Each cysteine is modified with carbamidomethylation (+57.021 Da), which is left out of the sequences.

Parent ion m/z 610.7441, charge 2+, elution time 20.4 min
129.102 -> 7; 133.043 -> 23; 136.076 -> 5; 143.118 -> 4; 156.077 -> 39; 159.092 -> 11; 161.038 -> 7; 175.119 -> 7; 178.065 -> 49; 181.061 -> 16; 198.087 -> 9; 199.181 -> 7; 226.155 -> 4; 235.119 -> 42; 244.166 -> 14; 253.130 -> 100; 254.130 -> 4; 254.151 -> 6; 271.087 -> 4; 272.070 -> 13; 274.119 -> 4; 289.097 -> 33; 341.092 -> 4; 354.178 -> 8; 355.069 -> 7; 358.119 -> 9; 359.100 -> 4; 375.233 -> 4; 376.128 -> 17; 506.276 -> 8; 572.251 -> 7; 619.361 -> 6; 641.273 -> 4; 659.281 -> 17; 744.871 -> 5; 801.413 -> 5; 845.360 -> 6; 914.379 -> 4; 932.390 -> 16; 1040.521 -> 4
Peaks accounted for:
* 156.077 = y1
* 253.130 = y2
* 354.178 = y3
* 572.251 = y5
* 659.281 = y6
* 845.360 = y7
* 932.390 = y8
* 289.097 = b2
* 376.128 = b3
* 235.119 = y2-H2O
* 641.273 = y6-H2O
* 914.379 = y8-H2O
* 271.087 = b2-H2O
* 272.070 = b2-NH3
* 358.119 = b3-H2O
* 359.100 = b3-NH3
* 133.043 = a1
* 274.119 = internal SW
* 159.092 = immonium W
Ranking: {"CQSWSSMTPH": 0.99}
Modifications: only the fixed ones | Mass error: -1.1 ppm | Share of listed intensity explained: 67% | Backbone bonds with an ion: 7 of 9 | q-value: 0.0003 | Cleavage: one end was not made by the enzyme

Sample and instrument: The material is from Homo sapiens. Recorded for this sample: material: serum; clinical group: HLA-conferred type 1 diabetes risk; time: time of delivery. Digestion: trypsin. Precursors were fragmented using HCD; instrument: Q Exactive HF.